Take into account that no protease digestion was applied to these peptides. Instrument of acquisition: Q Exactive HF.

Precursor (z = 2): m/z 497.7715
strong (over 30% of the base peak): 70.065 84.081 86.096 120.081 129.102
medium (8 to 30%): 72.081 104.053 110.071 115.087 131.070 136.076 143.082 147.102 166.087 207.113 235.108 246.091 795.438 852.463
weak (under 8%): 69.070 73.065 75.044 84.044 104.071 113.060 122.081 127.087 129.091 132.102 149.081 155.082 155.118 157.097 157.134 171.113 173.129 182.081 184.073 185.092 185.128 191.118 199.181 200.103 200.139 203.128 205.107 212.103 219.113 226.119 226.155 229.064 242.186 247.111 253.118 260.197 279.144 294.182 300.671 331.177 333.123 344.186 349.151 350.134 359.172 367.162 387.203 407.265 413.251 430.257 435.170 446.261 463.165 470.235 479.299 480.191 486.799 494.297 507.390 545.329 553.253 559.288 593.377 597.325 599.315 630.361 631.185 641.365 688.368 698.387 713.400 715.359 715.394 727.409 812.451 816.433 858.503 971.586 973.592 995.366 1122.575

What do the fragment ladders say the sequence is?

Precursor m/z 497.7715 at 2+ works out to 993.528 Da neutral mass.

y series from the C-terminal end, starting value H2O + H+ (19.018):
y1 166.087: +147.069 = F
y2 294.182: +128.095 = K
y3 407.265: +113.083 = L/I
y4 494.297: +87.032 = S
y5 641.365: +147.068 = F
y6 698.387: +57.022 = G
y7 795.438: +97.051 = P
y8 852.463: +57.025 = G
Final y -> MH+: 142.07 = a mass that would fit A + A

Stepping through the b ions from the N-terminus, beginning from a proton (1.007):
b2 143.082: +142.075 = a mass that would fit A + A
b3 200.103: +57.021 = G

From these steps alone: [142.075 Da]GPGFSLKF. Any L could be I.

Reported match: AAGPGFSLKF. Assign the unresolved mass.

AA weighs 142.074, for the gap of 142.075.
Total: 993.528 Da calculated, 993.528 Da from the precursor.

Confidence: high, 99%
Peak labels:
m/z 86.096: imm(L/I)
m/z 84.081: imm(K-17)
m/z 70.065: imm(P)
m/z 120.081: imm(F)
m/z 166.087: y1
m/z 115.087: a2
m/z 795.438: y7
m/z 143.082: b2
m/z 852.463: y8
m/z 294.182: y2
m/z 698.387: y6
m/z 200.103: b3
m/z 494.297: y4
m/z 226.119: int(AGP)
m/z 212.103: int(GPG)
m/z 359.172: int(GPGF)
m/z 641.365: y5
m/z 279.144: b4-18
m/z 630.361: int(PGFSLK)
m/z 407.265: y3
Likely also present: SPERPFLAILGGAKVADKI (4+), giving y1 132.102, b2 185.092, y2 260.197, y4 446.261, b4 470.235, y5 545.329, y9 858.503, y10 971.586